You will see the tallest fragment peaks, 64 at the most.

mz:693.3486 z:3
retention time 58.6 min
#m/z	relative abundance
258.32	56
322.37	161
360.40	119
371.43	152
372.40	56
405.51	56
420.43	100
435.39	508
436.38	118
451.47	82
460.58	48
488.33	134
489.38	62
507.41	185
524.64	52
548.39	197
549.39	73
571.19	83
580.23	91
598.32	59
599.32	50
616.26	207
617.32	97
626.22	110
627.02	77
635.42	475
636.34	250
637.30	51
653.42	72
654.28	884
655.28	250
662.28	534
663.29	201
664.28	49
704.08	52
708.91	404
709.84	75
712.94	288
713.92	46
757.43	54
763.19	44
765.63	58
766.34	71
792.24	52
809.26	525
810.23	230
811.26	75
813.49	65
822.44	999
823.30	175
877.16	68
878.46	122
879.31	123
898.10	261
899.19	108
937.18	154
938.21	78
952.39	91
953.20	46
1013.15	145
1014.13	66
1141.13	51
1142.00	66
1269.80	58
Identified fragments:
y3	435.39
y3 13C	436.38
b6++ or b2	507.41
y4	548.39
y4 13C	549.39
b7++	571.19
a3 or b8-H2O++	626.22
b8++	635.42
b3	654.28
b3 13C	655.28
y5	662.28
y5 13C	663.29
b9++	708.91
y11++	712.94
y6	809.26
y6 13C	810.23
b11-H2O++	813.49
b11++	822.44
b12++	879.31
y7	937.18
y7 13C	938.21
b13++	952.39
Assignment: [iTRAQ8plex]-DSFPFDQQFNILM[Oxidation]R [0.99]
Modified residues: an iTRAQ 8-plex tag on the N-terminus and oxidation on M13
Chemical formula: C87[13C]7H140N23[15N]O27S
Theoretical neutral mass: 2077.0246 Da
Precursor error: -0.3 ppm
Share of listed intensity explained: 64%
Bond coverage: 8 of 13
Protein: Cytoplasmic linker associated protein 1 (Clasp1, F1LNQ9)
Precursor neutral mass: 2077.024 Da
Order not fixed by the main ion series: D1-F3, P4-Q7

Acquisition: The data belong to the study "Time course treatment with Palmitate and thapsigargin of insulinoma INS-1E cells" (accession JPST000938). Sample origin: Rattus rattus. Sample details: material: INS-1E insulinoma cells; strain: INS-1E. Peptides were produced with trypsin as the protease. Recorded with CID fragmentation (instrument: LTQ Orbitrap Velos). Fragment masses are of low resolution, good to about 0.5 m/z.